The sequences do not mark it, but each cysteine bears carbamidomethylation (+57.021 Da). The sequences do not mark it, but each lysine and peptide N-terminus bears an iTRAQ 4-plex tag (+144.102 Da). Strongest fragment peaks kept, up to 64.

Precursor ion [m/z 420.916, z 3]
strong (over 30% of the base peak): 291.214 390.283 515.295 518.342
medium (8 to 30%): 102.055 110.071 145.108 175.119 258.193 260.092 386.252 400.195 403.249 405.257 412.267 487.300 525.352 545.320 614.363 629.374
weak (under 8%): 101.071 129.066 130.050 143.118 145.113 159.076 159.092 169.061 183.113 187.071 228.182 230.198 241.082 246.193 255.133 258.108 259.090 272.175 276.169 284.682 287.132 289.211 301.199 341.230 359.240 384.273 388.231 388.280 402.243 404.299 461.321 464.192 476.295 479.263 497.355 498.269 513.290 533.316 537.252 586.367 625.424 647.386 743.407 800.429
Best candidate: LQEVEGAVK
Reliability: 0.99
Mods: only the fixed ones; Chemical formula: C50[13C]6H97N13[15N]2O17; Calculated monoisotopic mass: 1259.7329 Da; Matched intensity: 64%; Bonds covered: 8 of 8; Protein match: Myosin-11 (Myh11, O08638); Location: 1801-1809; Taxon: Mus musculus; Precursor neutral mass: 1259.726 Da
Assigned peaks:
101.071  Imm-Q
102.055  Imm-E
129.066  int(GA)
145.108  cleaved tag
159.076  int(EG-CO)
169.061  int(EG-H2O)
187.071  int(EG)
230.198  a1
258.108  int(QE)
258.193  b1
291.214  y1
386.252  b2
390.283  y2
461.321  y3
487.300  a3
498.269  b3-NH3
515.295  b3
518.342  y4
586.367  a4
614.363  b4
629.374  y5-H2O
647.386  y5
743.407  b5
800.429  b6

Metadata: Taxonomy: Mus musculus. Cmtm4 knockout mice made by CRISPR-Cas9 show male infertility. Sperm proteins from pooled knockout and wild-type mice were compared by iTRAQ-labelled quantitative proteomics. Recorded for this sample: material: sperm; itraq mix: Cmtm4 knockout and wild type. Proteins were cut into peptides with trypsin. The peptides were measured on Q Exactive.